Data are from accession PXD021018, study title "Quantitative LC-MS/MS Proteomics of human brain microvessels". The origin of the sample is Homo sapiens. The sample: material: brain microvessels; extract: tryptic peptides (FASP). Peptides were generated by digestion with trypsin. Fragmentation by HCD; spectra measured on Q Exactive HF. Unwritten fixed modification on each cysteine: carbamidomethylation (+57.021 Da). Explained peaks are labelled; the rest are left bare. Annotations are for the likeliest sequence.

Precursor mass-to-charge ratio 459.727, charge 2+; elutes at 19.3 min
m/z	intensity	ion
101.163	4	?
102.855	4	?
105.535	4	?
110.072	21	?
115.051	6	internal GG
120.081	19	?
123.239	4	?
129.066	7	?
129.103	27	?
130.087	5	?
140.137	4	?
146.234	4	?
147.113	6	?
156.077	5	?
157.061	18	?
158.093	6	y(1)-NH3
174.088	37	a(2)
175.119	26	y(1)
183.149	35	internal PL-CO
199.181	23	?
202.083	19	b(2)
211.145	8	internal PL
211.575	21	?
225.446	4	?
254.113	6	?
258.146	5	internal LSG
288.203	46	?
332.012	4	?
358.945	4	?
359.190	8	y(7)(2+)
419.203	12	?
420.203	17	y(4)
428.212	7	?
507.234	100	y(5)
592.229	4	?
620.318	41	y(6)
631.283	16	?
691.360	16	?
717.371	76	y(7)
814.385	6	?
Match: NSPLSGGMR (almost certain)
Elemental formula: C36H63N13O13S; Explained intensity: 56%; Bond coverage: 5 of 8; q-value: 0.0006; Protein match: Collagen alpha-1(XVIII) chain (COL18A1, P39060); Location: 1587-1595; Measured neutral mass: 917.439 Da; Specificity: one end was not made by the enzyme; Order not shown by the fragments: N1-S2, G6-M8